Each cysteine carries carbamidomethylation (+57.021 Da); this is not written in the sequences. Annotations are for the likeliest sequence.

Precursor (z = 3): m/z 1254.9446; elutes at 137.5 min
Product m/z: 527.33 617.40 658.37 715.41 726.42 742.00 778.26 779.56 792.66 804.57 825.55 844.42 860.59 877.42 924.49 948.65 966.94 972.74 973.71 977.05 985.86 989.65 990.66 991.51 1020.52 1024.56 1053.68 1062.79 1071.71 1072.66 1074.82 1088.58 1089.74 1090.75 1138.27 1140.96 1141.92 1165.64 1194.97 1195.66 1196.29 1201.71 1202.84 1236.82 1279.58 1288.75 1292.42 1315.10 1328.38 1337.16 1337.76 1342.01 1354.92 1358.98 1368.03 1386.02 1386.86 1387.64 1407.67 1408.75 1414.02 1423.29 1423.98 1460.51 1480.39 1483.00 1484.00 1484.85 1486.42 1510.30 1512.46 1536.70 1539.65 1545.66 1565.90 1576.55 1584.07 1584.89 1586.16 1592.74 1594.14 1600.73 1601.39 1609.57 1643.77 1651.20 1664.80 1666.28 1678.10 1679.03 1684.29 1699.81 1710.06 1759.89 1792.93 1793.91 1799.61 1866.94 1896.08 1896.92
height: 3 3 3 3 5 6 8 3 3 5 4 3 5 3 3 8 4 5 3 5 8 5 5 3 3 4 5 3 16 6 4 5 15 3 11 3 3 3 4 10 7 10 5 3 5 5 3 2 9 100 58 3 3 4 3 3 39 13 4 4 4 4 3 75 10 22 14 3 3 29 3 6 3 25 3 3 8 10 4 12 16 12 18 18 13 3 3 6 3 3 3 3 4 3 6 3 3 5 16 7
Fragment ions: [(804.57, "y7"), (1896.08, "y18"), (948.65, "y18(2+)"), (1138.27, "y21(2+) +YTD"), (1195.66, "y22(2+) +D"), (1337.16, "y25(2+) +PAD"), (1386.86, "y26(2+) +V"), (1460.51, "y27(2+) +F"), (1545.66, "y29(2+) +AV"), (1609.57, "y30(2+) +Q"), (1759.89, "y33(2+) +TSI"), (1089.74, "b11"), (1866.94, "b18"), (1565.90, "b31(2+)"), (715.41, "y6-H2O"), (1328.38, "y25-H2O(2+)"), (527.33, "b6-H2O"), (726.42, "b8-H2O"), (825.55, "b9-H2O"), (1071.71, "b11-H2O"), (1600.73, "y30-H2O(2+) or y30-NH3(2+)"), (1090.75, "b11 isotope"), (1896.92, "y18 isotope")]
Suggested sequence: GSVTSIQAVFVPADDYTDPAPATAFAHLDATTNLER isolated at M+1
Confidence: 25%
Competing matches: GSVTSIQAVFVPADDYTDPAPATAFAHLDATTN(+0.98)LER [5%]

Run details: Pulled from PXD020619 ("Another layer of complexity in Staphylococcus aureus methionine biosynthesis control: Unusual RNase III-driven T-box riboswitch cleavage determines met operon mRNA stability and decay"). Source species: Staphylococcus aureus subsp. aureus str. Newman. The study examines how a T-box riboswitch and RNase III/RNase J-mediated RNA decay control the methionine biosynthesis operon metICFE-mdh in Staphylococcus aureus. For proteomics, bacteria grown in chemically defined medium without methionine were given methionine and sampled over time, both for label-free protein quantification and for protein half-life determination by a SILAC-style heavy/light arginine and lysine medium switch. The sample: strain: Newman; material: cells; medium: chemically defined medium without methionine; treatment: methionine addition after methionine deprivation; dose: 10 mM methionine; time: 240 min after methionine addition; method: Orbitrap Elite, label-free. Proteolytic enzyme: trypsin. Ions fragmented via CID. MS2 resolution: low (0.5 m/z tolerance).